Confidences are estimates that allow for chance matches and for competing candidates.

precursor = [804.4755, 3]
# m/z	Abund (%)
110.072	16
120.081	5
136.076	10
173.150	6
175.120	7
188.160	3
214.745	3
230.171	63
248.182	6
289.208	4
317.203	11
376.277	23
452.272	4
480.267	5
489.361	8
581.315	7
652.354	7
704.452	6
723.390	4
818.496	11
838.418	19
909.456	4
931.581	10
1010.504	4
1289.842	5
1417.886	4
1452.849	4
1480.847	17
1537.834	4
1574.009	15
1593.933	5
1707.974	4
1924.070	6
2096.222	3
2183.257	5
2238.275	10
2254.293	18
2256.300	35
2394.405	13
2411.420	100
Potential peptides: {"(tmt)-SYTAADATLK(tmt)INSQIK(tmt)": 0.99}
Modified residues: a TMT 6/10/11-plex tag on the N-terminus, a TMT 6/10/11-plex tag on K10 and a TMT 6/10/11-plex tag on K16 | Calculated monoisotopic mass: 2410.4040 Da | Error: +0.3 ppm | Share of listed intensity explained: 70% | Backbone bonds with an ion: 13 of 15 | Source protein: Ubiquitin-like modifier-activating enzyme 6 (UBA6, A0AVT1) | Precursor neutral mass: 2410.405 Da | Order not fixed by the main ion series: L9-K10, S13-Q14
Identified fragments: [(376.277, "y1"), (489.361, "y2"), (704.452, "y4"), (818.496, "y5"), (931.581, "y6"), (1574.009, "y10"), (317.203, "b1"), (480.267, "b2"), (581.315, "b3"), (652.354, "b4"), (723.390, "b5"), (838.418, "b6"), (909.456, "b7"), (1010.504, "b8"), (1480.847, "b10"), (1593.933, "b11"), (1707.974, "b12"), (289.208, "a1"), (452.272, "a2"), (1452.849, "a10"), (2411.420, "parent"), (136.076, "immonium Y"), (230.171, "intact tag")]

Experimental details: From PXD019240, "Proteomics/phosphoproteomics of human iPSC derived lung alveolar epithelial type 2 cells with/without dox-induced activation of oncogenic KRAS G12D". Sample from Homo sapiens. Sample details: strain: iPSC line with NKX2-1 GFP and SFTPC tdTomato reporters; material: iPSC-derived alveolar epithelial type 2 cells; genotype: doxycycline-inducible KRAS G12D in AAVS1; extract: whole proteome; tmt mix: doxycycline vs vehicle. Digestion enzyme: trypsin. The peptides were measured on Q Exactive HF-X. Processing: isotope clusters collapsed and converted to charge 1; other peaks left as measured.